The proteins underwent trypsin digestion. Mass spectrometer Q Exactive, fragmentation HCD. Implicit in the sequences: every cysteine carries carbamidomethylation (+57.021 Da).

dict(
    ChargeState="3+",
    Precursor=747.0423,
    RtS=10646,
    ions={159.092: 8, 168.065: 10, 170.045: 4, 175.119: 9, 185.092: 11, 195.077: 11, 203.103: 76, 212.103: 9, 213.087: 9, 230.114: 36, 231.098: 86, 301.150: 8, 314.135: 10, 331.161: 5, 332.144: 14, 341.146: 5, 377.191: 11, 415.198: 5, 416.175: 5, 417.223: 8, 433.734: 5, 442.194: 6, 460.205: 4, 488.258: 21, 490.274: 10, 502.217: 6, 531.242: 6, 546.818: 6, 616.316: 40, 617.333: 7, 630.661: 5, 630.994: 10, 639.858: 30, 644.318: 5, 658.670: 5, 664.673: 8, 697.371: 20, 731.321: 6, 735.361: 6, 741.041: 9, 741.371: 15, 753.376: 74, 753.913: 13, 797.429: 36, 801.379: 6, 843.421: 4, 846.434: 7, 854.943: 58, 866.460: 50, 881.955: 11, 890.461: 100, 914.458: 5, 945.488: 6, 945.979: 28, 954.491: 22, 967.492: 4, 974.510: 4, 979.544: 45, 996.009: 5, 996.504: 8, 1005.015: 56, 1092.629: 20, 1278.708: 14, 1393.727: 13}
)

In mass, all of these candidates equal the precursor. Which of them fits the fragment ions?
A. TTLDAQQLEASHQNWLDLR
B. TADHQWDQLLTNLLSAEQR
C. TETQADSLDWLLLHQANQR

Candidate C: TETQADSLDWLLLHQANQR. b and y ions with a match: 3 for A, 1 for B and 26 for C.

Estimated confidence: 0.99
Peak labels: 890.461 = y15++, 231.098 = b2, 203.103 = a2, 753.376 = y6, 854.943 = y14++, 1005.015 = y17++, 866.460 = y7, 979.544 = y8, 616.316 = y5, 797.429 = y13++, 230.114 = internal TQ, 639.858 = y10++, 945.979 = y16-NH3++, 954.491 = y16++, 488.258 = y4, 1092.629 = y9, 697.371 = y11++, 741.371 = p-NH3+++, 1278.708 = y10, 332.144 = b3, 753.913 = y12++, 1393.727 = y11, 377.191 = y6++, 881.955 = y15-NH3++, 490.274 = y8++, 314.135 = b3-H2O, 213.087 = b2-H2O, 741.041 = p-H2O+++, 212.103 = internal TQ-H2O, 175.119 = y1, 301.150 = internal TQA, 417.223 = y3, 996.504 = y17-NH3++, 159.092 = imm W, 846.434 = y14-NH3++, 945.488 = y16-H2O++, 546.818 = y9++, 531.242 = b5, 442.194 = b4-H2O, 433.734 = y7++, 996.009 = y17-H2O++, 415.198 = internal LDW, 416.175 = internal TQAD, 460.205 = b4